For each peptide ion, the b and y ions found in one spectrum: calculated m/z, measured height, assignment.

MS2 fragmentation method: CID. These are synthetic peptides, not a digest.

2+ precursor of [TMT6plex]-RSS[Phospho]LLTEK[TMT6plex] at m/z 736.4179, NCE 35
MZ=360.229|INT=4 [y4++];MZ=376.276|INT=90 [y1];MZ=377.197|INT=22 [b4++];MZ=386.271|INT=25 [b1];MZ=416.771|INT=2 [y5++];MZ=433.739|INT=6 [b5++];MZ=473.303|INT=18 [b2];MZ=484.262|INT=4 [b6++]
MZ=500.270|INT=11 [y6++];MZ=505.318|INT=49 [y2];MZ=543.786|INT=12 [y7++];MZ=548.784|INT=17 [b7++];MZ=606.366|INT=73 [y3];MZ=640.302|INT=11 [b3];MZ=719.450|INT=100 [y4];MZ=753.386|INT=8 [b4]
MZ=832.534|INT=45 [y5];MZ=866.470|INT=23 [b5];MZ=967.518|INT=11 [b6];MZ=999.532|INT=26 [y6];MZ=1086.565|INT=13 [y7];MZ=1096.560|INT=27 [b7]

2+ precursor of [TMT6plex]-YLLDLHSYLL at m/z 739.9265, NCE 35
MZ=393.234|INT=2 [b1];MZ=492.789|INT=20 [b6++];MZ=495.281|INT=1 [y4];MZ=506.318|INT=3 [b2];MZ=536.305|INT=38 [b7++];MZ=617.837|INT=51 [b8++];MZ=619.402|INT=4 [b3];MZ=632.340|INT=3 [y5]
MZ=674.379|INT=100 [b9++];MZ=734.429|INT=17 [b4];MZ=745.424|INT=4 [y6];MZ=847.513|INT=15 [b5];MZ=984.572|INT=8 [b6];MZ=1071.604|INT=2 [b7]

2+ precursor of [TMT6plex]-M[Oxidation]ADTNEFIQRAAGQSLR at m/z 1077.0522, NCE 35
MZ=375.235|INT=1 [y3];MZ=377.206|INT=2 [b1];MZ=560.315|INT=2 [y5];MZ=563.270|INT=9 [b3];MZ=623.854|INT=4 [y11++];MZ=631.352|INT=2 [y6];MZ=702.389|INT=6 [y7];MZ=745.397|INT=5 [y13++]
MZ=778.360|INT=4 [b5];MZ=795.921|INT=100 [y14++];MZ=797.398|INT=1 [b12++];MZ=825.909|INT=33 [b13++];MZ=853.434|INT=2 [y15++];MZ=858.490|INT=2 [y8];MZ=888.953|INT=9 [y16++];MZ=889.938|INT=5 [b14++]
MZ=907.403|INT=5 [b6];MZ=933.454|INT=4 [b15++];MZ=986.549|INT=4 [y9];MZ=989.996|INT=7 [b16++];MZ=1054.471|INT=27 [b7];MZ=1167.555|INT=1 [b8];MZ=1246.702|INT=10 [y11];MZ=1451.715|INT=1 [b10]
MZ=1489.787|INT=1 [y13];MZ=1522.752|INT=1 [b11];MZ=1590.835|INT=21 [y14];MZ=1650.811|INT=2 [b13];MZ=1776.899|INT=2 [y16];MZ=1778.869|INT=4 [b14];MZ=1978.985|INT=6 [b16]

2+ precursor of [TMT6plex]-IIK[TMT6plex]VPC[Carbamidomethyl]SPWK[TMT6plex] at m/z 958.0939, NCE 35
MZ=343.254|INT=7 [b1];MZ=376.276|INT=11 [y1];MZ=456.338|INT=5 [b2];MZ=505.362|INT=1 [b5++];MZ=562.355|INT=2 [y2];MZ=585.378|INT=2 [b6++];MZ=628.894|INT=2 [b7++];MZ=659.408|INT=23 [y3]
MZ=730.428|INT=8 [y8++];MZ=746.440|INT=10 [y4];MZ=770.460|INT=2 [b9++];MZ=786.970|INT=19 [y9++];MZ=813.596|INT=52 [b3];MZ=906.471|INT=3 [y5];MZ=912.665|INT=78 [b4];MZ=1003.523|INT=100 [y6]
MZ=1009.717|INT=1 [b5];MZ=1102.592|INT=21 [y7];MZ=1169.748|INT=5 [b6];MZ=1256.780|INT=9 [b7];MZ=1459.850|INT=12 [y8];MZ=1539.912|INT=7 [b9];MZ=1572.934|INT=11 [y9]

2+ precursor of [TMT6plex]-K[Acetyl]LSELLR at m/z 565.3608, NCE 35
MZ=175.119|INT=24 [y1];MZ=288.203|INT=3 [y2];MZ=365.221|INT=2 [b4++];MZ=400.276|INT=42 [b1];MZ=401.287|INT=70 [y3];MZ=421.763|INT=1 [b5++];MZ=513.360|INT=27 [b2];MZ=530.330|INT=4 [y4]
MZ=600.392|INT=15 [b3];MZ=617.362|INT=18 [y5];MZ=729.434|INT=100 [b4];MZ=730.446|INT=86 [y6];MZ=842.518|INT=83 [b5];MZ=955.603|INT=50 [b6]

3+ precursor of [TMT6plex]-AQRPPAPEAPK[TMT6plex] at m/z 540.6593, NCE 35
MZ=237.168|INT=9 [y2++];MZ=293.187|INT=12 [b3++];MZ=301.207|INT=15 [b1];MZ=376.276|INT=56 [y1];MZ=385.734|INT=26 [y5++];MZ=390.240|INT=9 [b5++];MZ=425.758|INT=38 [b6++];MZ=429.266|INT=15 [b2]
MZ=473.328|INT=100 [y2];MZ=474.285|INT=47 [b7++];MZ=518.305|INT=47 [y8++];MZ=544.366|INT=35 [y3];MZ=574.325|INT=26 [b9++];MZ=585.367|INT=15 [b3];MZ=596.356|INT=9 [y9++];MZ=622.851|INT=6 [b10++]
MZ=660.385|INT=26 [y10++];MZ=673.408|INT=9 [y4];MZ=770.461|INT=74 [y5];MZ=841.498|INT=6 [y6];MZ=850.510|INT=12 [b6];MZ=1035.604|INT=15 [y8];MZ=1076.605|INT=9 [b8];MZ=1147.642|INT=12 [b9]

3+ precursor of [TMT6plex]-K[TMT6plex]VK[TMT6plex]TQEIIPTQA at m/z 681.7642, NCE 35
MZ=218.114|INT=2 [y2];MZ=416.214|INT=18 [y4];MZ=529.298|INT=2 [y5];MZ=636.934|INT=6 [b5++];MZ=701.455|INT=6 [b6++];MZ=757.997|INT=19 [b7++];MZ=814.539|INT=100 [b8++];MZ=913.590|INT=14 [b10++]

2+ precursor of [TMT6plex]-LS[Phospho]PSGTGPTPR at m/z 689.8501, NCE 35
MZ=272.172|INT=3 [y2];MZ=343.254|INT=5 [b1];MZ=470.272|INT=3 [y4];MZ=510.253|INT=17 [b2];MZ=527.294|INT=10 [y5];MZ=628.341|INT=5 [y6];MZ=685.363|INT=1 [y7];MZ=772.395|INT=2 [y8]
MZ=852.407|INT=5 [b6];MZ=869.448|INT=100 [y9];MZ=909.428|INT=2 [b7];MZ=1036.446|INT=3 [y10];MZ=1107.528|INT=1 [b9];MZ=1204.581|INT=4 [b10]

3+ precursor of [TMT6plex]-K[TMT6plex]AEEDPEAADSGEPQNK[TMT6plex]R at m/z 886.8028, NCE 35
MZ=436.269|INT=10 [y5++];MZ=516.292|INT=12 [b5++];MZ=529.301|INT=1 [y7++];MZ=572.817|INT=42 [y8++];MZ=587.428|INT=3 [b1];MZ=629.340|INT=4 [b7++];MZ=630.331|INT=3 [y9++];MZ=664.859|INT=2 [b8++]
MZ=665.849|INT=3 [y10++];MZ=700.377|INT=2 [b9++];MZ=701.368|INT=11 [y11++];MZ=757.891|INT=4 [b10++];MZ=787.508|INT=3 [b3];MZ=801.407|INT=2 [b11++];MZ=814.416|INT=100 [y13++];MZ=871.531|INT=10 [y5]
MZ=916.550|INT=3 [b4];MZ=936.450|INT=1 [y15++];MZ=1031.577|INT=57 [b5];MZ=1036.490|INT=3 [y17++];MZ=1057.595|INT=2 [y7];MZ=1144.627|INT=4 [y8];MZ=1242.645|INT=5 [b17++];MZ=1257.673|INT=2 [b7]
MZ=1259.654|INT=1 [y9];MZ=1401.728|INT=1 [y11];MZ=1514.774|INT=10 [b10];MZ=1627.824|INT=4 [y13];MZ=1787.870|INT=3 [b13]

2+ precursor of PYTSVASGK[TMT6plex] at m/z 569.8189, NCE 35
MZ=261.123|INT=9 [b2];MZ=345.721|INT=2 [y5++];MZ=362.171|INT=18 [b3];MZ=376.276|INT=20 [y1];MZ=389.237|INT=1 [y6++];MZ=433.297|INT=47 [y2];MZ=439.761|INT=3 [y7++];MZ=449.203|INT=9 [b4]
MZ=520.329|INT=65 [y3];MZ=521.293|INT=24 [y8++];MZ=548.271|INT=55 [b5];MZ=591.366|INT=100 [y4];MZ=619.309|INT=21 [b6];MZ=690.435|INT=14 [y5];MZ=706.341|INT=13 [b7];MZ=763.362|INT=5 [b8]
MZ=777.467|INT=17 [y6];MZ=878.514|INT=18 [y7];MZ=1041.578|INT=1 [y8]

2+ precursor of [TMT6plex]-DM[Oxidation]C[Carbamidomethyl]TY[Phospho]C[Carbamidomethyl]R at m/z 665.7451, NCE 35
MZ=335.150|INT=6 [y2];MZ=345.197|INT=100 [b1];MZ=492.233|INT=14 [b2];MZ=493.650|INT=5 [y6++];MZ=578.179|INT=12 [y3];MZ=652.263|INT=7 [b3];MZ=679.227|INT=8 [y4];MZ=753.311|INT=12 [b4]
MZ=839.258|INT=13 [y5];MZ=986.293|INT=53 [y6];MZ=996.341|INT=13 [b5];MZ=1156.371|INT=16 [b6]

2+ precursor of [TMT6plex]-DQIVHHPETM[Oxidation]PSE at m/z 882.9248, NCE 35
MZ=332.145|INT=8 [y3];MZ=345.197|INT=12 [b1];MZ=473.256|INT=8 [b2];MZ=480.267|INT=8 [b6++];MZ=586.340|INT=12 [b3];MZ=593.314|INT=8 [b8++];MZ=643.838|INT=8 [b9++];MZ=685.408|INT=50 [b4]
MZ=709.271|INT=15 [y6];MZ=717.356|INT=58 [b10++];MZ=806.324|INT=65 [y7];MZ=809.398|INT=8 [b12++];MZ=822.467|INT=58 [b5];MZ=943.383|INT=15 [y8];MZ=959.526|INT=100 [b6];MZ=1080.442|INT=8 [y9]
MZ=1185.621|INT=8 [b8]